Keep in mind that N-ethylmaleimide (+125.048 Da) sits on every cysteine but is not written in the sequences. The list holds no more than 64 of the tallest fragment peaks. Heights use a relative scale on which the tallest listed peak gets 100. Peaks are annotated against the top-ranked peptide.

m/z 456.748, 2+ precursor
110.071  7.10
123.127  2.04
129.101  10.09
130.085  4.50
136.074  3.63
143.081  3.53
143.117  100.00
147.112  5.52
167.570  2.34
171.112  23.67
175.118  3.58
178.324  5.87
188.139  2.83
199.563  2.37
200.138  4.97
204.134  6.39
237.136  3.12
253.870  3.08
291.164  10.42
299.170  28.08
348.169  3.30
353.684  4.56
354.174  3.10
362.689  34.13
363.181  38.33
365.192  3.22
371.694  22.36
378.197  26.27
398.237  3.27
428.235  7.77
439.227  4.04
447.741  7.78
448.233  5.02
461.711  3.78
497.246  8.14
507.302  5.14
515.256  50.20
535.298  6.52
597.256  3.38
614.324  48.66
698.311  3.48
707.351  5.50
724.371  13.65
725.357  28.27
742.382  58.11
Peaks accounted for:
y1 147.112
y2 204.134
y3 291.164
y4 378.197
y5 515.256
y6 614.324
y7 742.382
y7^2+ 371.694
y8^2+ 428.235
b2 171.112
b3 299.170
b4 398.237
b5 535.298
y1-18 129.101
y1-17 130.085
y5-18 497.246
y7-18 724.371
y7-17 725.357
y7-18^2+ 362.689
y7-17^2+ 363.181
a2 143.117
a5 507.302
prec-18^2+ 447.741
prec-17^2+ 448.233
int VH 237.136
int QVH 365.192
immonium H 110.071
Top candidate: GIQVHSSGK
Conf.: 99%
Not ruled out: none in contention
Mods: none
Formula: C38H65N13O13
Monoisotopic mass: 911.4825 Da
Backbone bonds with an ion: 8 of 8
Observed mass: 911.481 Da
Stretches of unproven order: none

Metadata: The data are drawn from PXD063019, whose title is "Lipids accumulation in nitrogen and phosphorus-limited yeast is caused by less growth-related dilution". Species listed for the study: Yarrowia lipolytica and Rhodotorula toruloides. Experimental condition: strain: IFO0880; material: cells; method: label-free data-dependent acquisition, Orbitrap Fusion Lumos. Protein cleavage by trypsin. Fragmentation = HCD.